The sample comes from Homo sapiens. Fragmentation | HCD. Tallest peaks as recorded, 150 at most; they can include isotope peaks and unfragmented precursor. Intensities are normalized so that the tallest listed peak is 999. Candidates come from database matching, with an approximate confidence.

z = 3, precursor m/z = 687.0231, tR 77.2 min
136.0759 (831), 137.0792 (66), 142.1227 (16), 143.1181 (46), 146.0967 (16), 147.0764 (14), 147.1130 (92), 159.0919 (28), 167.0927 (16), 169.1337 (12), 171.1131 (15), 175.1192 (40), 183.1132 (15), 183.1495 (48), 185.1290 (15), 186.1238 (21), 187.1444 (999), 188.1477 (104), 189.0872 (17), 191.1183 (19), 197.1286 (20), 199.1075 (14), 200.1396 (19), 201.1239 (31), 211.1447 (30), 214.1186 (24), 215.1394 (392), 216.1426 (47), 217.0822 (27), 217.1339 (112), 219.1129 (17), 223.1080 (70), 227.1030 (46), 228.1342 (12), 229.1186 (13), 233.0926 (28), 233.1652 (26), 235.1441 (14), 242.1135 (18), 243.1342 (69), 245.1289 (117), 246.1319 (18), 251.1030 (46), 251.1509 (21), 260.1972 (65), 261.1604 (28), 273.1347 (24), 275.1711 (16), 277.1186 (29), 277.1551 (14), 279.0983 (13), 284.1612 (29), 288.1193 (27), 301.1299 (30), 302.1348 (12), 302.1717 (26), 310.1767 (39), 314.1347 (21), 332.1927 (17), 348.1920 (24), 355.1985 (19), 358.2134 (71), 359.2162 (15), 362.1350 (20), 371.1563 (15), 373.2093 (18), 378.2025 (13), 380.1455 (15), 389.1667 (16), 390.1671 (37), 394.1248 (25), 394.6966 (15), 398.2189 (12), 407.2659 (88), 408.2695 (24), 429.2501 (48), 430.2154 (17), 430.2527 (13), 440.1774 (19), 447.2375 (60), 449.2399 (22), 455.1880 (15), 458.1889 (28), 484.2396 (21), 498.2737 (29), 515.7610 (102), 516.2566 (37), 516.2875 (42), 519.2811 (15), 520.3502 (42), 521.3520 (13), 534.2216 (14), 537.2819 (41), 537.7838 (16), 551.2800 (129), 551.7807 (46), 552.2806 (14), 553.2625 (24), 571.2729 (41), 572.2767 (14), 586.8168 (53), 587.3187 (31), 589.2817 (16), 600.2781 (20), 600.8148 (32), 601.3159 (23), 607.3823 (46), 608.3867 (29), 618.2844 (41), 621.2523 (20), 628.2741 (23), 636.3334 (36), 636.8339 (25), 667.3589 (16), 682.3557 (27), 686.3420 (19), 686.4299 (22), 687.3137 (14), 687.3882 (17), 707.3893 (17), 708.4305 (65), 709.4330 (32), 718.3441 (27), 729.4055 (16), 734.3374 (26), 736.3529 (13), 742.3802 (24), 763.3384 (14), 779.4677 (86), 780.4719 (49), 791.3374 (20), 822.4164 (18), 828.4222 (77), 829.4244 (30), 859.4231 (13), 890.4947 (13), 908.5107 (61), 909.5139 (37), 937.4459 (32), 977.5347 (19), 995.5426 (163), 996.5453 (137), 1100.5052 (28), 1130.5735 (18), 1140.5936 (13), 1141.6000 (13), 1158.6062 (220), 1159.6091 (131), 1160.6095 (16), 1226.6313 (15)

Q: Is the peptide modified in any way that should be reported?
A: Modifications to report: none.

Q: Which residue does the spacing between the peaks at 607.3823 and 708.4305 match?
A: Subtraction gives 101.0482, which matches the residue mass of threonine (T) (101.0477).

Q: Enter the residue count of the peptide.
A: 18 amino acid residues.

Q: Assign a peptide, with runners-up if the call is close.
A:
- QSVDEKTLYSEATSLFIK (confidence 99%)

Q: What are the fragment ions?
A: 136.0759: Y immonium; 137.0792: Y immonium iso1; 147.1130: y1; 260.1972: y2; 284.1612: internal TSL-H2O; 288.1193: internal SEA; 302.1348: internal SVD; 302.1717: internal TSL; 348.1920: internal SLF; 362.1350: internal YSE-H2O; 373.2093: internal ATSL; 378.2025: internal TLY; 380.1455: internal YSE; 389.1667: internal SEAT; 394.6966: b7++; 407.2659: y3; 408.2695: y3 iso1; 449.2399: internal TSLF; 498.2737: y9++; 520.3502: y4; 521.3520: y4 iso1; 607.3823: y5; 608.3867: y5 iso1; 708.4305: y6; 709.4330: y6 iso1; 779.4677: y7; 780.4719: y7 iso1; 890.4947: y8-H2O; 908.5107: y8; 909.5139: y8 iso1; 977.5347: y9-H2O; 995.5426: y9; 996.5453: y9 iso1; 1140.5936: y10-H2O; 1141.6000: y10-H2O iso1; 1158.6062: y10; 1159.6091: y10 iso1; 1160.6095: y10 iso2